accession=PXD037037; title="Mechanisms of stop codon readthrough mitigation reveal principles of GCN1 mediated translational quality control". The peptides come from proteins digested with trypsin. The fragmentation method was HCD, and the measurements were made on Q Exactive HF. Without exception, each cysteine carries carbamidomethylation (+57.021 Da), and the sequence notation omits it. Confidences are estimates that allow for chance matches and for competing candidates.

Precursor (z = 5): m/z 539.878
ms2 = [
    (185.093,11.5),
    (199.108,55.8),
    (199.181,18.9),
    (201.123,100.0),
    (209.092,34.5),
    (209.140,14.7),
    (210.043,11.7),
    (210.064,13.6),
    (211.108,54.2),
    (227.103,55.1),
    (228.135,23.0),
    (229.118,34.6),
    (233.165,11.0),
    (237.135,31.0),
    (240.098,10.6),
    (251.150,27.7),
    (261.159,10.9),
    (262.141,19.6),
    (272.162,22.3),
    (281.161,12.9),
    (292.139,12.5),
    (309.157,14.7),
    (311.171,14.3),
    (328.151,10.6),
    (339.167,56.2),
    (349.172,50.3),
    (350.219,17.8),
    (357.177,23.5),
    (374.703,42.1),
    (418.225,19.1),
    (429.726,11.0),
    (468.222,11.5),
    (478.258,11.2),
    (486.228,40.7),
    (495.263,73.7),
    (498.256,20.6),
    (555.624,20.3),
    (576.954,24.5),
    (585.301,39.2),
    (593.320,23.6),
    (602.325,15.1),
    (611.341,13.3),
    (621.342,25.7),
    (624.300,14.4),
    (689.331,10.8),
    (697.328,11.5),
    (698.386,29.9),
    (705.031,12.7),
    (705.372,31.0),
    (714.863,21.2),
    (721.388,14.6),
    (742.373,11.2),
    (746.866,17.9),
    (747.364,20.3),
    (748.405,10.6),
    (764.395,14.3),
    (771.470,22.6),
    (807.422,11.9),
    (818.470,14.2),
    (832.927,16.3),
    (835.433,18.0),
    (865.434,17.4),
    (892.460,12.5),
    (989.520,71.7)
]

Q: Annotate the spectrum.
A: 262.14 = y_2 +DK; 349.17 = y_3 +S; 486.23 = y_4 +H; 585.30 = y_5 +V; 698.39 = y_6 +I; 835.43 = y_7 +H; 418.23 = y_7^2+; 892.46 = y_8 +G; 989.52 = y_9 +P; 495.26 = y_9^2+; 697.33 = y_12^2+ +EQM[Oxidation]; 746.87 = y_13^2+ +V; 576.95 = y_15^3+ +HV; 705.03 = y_19^3+; 229.12 = b_2 +EV; 357.18 = b_3 +Q; 602.33 = b_11^2+; 468.22 = y_4-H2O; 624.30 = y_11-NH3^2+; 714.86 = y_13-CH4SO^2+; 211.11 = b_2-H2O; 339.17 = b_3-H2O; 593.32 = b_11-H2O^2+; 201.12 = a_2; 199.11 = internal PE-CO; 209.09 = internal PE-H2O; 209.14 = internal HV-CO; 227.10 = internal PE; 228.14 = internal VQ; 237.14 = internal HV; 251.15 = internal IH; 272.16 = internal TGI; 292.14 = internal PGH; 328.15 = internal PET; 350.22 = internal IHV; 498.26 = internal PETGI; 611.34 = internal PETGII; 747.36 = y_13^2+ iso1

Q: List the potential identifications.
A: {"EVQPETGIIHVVEQM[Oxidation]PGHIVHSDK": 0.99}

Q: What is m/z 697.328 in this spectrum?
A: mz=697.328; ion=y_12^2+; description=the last 12 residues (EQMPGHIVHSDK), charge 2+